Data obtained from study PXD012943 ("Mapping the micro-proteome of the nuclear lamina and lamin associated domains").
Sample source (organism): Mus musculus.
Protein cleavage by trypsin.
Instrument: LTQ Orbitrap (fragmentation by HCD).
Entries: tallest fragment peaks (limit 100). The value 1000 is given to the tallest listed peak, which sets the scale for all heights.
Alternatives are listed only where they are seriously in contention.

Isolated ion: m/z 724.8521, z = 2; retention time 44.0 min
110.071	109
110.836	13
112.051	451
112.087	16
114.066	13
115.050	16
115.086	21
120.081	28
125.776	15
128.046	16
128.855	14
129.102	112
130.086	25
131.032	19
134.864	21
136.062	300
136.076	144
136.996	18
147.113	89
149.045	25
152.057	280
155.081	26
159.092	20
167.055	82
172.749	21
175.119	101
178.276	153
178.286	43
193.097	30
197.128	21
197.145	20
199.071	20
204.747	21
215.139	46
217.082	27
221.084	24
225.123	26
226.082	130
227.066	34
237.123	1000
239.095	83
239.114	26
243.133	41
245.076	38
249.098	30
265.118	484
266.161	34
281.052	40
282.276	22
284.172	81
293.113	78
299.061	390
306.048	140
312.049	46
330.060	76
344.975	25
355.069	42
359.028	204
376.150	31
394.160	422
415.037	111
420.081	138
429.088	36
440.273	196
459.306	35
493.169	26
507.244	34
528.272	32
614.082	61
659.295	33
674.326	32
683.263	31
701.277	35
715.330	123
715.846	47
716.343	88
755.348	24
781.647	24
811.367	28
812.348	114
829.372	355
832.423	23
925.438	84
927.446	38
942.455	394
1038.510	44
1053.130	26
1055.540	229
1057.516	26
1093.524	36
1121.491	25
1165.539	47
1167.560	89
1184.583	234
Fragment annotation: 147.113 is y1, 284.172 is y2, 440.273 is y3, 715.330 is y5, 829.372 is y6, 942.455 is y7, 1055.540 is y8, 528.272 is y8^2, 1184.583 is y9, 674.326 is y10^2, 265.118 is b2, 394.160 is b3, 507.244 is b4, 1165.539 is b9, 129.102 is y1-H2O, 130.086 is y1-NH3, 266.161 is y2-H2O, 811.367 is y6-H2O, 812.348 is y6-NH3, 925.438 is y7-NH3, 1038.510 is y8-NH3, 1167.560 is y9-NH3, 376.150 is b3-H2O, 237.123 is a2, 715.846 is prec-H2O^2, 716.343 is prec-NH3^2, 215.139 is int. EL-CO, 225.123 is int. EL-H2O, 243.133 is int. EL, 293.113 is int. YE, 110.071 is imm H, 112.087 is imm R-NH3, 136.076 is imm Y
Match: TYELLNC(cam)DRHK
Estimated probability: 0.99
Also possible: none close
Calculated monoisotopic mass: 1447.6878 Da
Mass error: +1.3 ppm
Matched intensity: 56%
Organism: Mus musculus
Order not fixed by the main ion series: C7-D8